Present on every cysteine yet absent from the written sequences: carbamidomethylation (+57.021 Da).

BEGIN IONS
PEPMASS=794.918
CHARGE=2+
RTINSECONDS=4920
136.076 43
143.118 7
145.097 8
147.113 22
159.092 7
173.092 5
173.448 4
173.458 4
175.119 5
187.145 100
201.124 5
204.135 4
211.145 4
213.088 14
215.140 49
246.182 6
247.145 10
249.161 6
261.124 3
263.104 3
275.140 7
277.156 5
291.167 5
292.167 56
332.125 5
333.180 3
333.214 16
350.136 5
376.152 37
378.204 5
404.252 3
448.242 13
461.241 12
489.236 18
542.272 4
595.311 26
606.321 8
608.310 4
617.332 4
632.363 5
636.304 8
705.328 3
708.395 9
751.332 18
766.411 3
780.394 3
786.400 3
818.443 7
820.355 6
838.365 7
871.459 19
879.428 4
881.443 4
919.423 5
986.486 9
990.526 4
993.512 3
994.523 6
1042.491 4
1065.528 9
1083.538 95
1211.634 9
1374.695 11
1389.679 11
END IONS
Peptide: TIYKPDYIFDSVK (confidence 99%)
Share of listed intensity explained: 79%
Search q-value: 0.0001
Protein: Putative HAD hydrolase, TIGR01457 family (HMPREF0397_0435, D5RB50)
Order taken from the database: T1-I2
What each peak is: Imm-Y = 136.076, y(1) = 147.113, a(2) = 187.145, internal-PD = 213.088, b(2) = 215.140, y(2) = 246.182, internal-IY-CO = 249.161, internal-FD = 263.104, internal-IY = 277.156, internal-YK = 292.167, internal-FDS-H2O = 332.125, y(3) = 333.214, internal-FDS = 350.136, internal-PDY = 376.152, b(3) = 378.204, y(4) = 448.242, internal-PDYI = 489.236, y(9) 2+ = 542.272, y(5) = 595.311, y(10) 2+ = 606.321, internal-PDYIF = 636.304, y(6) = 708.395, internal-PDYIFD = 751.332, precursor-NH3 2+ = 786.400, y(7) = 871.459, b(7) = 881.443, y(8) = 986.486, b(8) = 994.523, y(9)-H2O = 1065.528, y(9) = 1083.538, y(10) = 1211.634, y(11) = 1374.695

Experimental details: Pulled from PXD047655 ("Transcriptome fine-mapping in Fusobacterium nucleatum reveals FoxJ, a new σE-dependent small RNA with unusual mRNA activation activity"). This sample is of Fusobacterium nucleatum subsp. nucleatum ATCC 23726 origin. Recorded for this sample: strain: ATCC 23726; material: cells; genome: NZ_CP028109.1. The proteins had been digested by trypsin. Acquisition details: instrument Orbitrap Fusion, fragmentation HCD.